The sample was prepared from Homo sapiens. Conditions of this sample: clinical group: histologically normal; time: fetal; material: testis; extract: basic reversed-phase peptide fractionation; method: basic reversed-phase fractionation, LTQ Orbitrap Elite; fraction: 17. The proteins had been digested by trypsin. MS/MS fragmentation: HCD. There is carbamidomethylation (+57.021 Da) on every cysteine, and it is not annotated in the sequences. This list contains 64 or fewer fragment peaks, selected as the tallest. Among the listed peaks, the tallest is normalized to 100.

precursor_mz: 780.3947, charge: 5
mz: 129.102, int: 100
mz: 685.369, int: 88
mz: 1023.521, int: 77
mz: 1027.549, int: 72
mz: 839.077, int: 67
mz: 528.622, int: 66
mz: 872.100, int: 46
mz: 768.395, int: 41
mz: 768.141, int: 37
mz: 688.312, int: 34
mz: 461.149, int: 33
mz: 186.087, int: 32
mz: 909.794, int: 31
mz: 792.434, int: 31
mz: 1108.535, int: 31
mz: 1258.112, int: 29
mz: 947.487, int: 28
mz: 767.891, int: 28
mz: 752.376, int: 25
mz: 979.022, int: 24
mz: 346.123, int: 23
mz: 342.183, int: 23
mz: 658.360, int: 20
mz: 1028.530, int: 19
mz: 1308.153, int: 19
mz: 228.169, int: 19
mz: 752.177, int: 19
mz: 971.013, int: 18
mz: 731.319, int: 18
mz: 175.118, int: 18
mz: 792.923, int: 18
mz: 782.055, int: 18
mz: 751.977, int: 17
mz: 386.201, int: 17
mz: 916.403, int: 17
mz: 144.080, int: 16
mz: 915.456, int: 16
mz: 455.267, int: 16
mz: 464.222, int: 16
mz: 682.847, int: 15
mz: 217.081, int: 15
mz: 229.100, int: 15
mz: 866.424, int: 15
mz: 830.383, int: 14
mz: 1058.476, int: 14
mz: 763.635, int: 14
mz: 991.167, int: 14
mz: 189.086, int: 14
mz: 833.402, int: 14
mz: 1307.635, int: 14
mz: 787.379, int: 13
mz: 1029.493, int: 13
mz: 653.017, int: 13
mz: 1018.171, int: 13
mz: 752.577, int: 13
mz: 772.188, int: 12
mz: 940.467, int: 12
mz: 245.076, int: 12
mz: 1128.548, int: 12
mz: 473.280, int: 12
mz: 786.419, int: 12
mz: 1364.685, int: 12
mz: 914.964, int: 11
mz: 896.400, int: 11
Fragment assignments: y(1) (175.118), y(4) (473.280), y(6) (658.360), y(7) (786.419), y(8) (915.456), y(14) 2+ (792.434), y(14) 3+ (528.622), y(17) 2+ (971.013), y(19) 2+ (1108.535), y(20) 3+ (782.055), y(22) 2+ (1258.112), y(22) 3+ (839.077), y(23) 3+ (872.100), y(24) 3+ (909.794), y(25) 3+ (947.487), y(26) 3+ (991.167), y(27) 3+ (1023.521), y(33) 5+ (751.977), b(3) (386.201), b(6) (731.319), b(7) (830.383), b(8) 2+ (464.222), b(9) (1058.476), y(4)-H2O (455.267), int QG (186.087), int DT-CO (189.086), int DT (217.081), int PM (229.100), int ED (245.076), int PMI (342.183), int DTE (346.123), int DTED (461.149), y(33) 5+ iso1 (752.177), y(33) 5+ iso2 (752.376), y(33) 5+ iso3 (752.577)
Sequence: [Carbamyl]-VKDTEDVPMILVGNKCDLEDERVVGKEQGQNLAR - 0.99
Chemical formula: C162H273N49O58S2
Error: +0.3 ppm
Protein match: Ras-related protein Rap-1A (RAP1A, P62834)
Protein positions: 103-136
Order taken from the database: K2-D3, T4-D6, G13-N14, C16-D17, L18-D20, E21-K26, G29-Q30, N31-A33